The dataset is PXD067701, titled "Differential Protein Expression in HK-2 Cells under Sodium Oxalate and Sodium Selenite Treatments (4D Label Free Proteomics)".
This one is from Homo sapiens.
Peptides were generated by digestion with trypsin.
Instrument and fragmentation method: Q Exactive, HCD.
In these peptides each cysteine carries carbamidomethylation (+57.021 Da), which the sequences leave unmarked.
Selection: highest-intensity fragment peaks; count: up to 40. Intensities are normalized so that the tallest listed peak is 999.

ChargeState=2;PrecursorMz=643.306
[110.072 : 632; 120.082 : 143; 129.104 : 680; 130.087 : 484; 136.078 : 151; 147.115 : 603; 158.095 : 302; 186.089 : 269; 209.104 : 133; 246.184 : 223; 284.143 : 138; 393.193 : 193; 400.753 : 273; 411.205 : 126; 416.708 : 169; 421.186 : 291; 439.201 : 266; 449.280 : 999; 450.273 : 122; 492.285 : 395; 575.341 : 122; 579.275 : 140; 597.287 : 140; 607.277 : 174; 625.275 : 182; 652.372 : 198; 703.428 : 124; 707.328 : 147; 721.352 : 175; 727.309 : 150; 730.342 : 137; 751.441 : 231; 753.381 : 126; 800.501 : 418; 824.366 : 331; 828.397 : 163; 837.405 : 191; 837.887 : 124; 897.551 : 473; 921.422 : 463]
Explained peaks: 129.104 = y1-H2O, 147.115 = y1, 130.087 = y1-NH3, 492.285 = y4, 158.095 = a2, 186.089 = b2, 837.405 = y7-NH3, 120.082 = imm(F)
Interpretation: NADMNTFPTFK (low)
Neutral mass: 1284.597 Da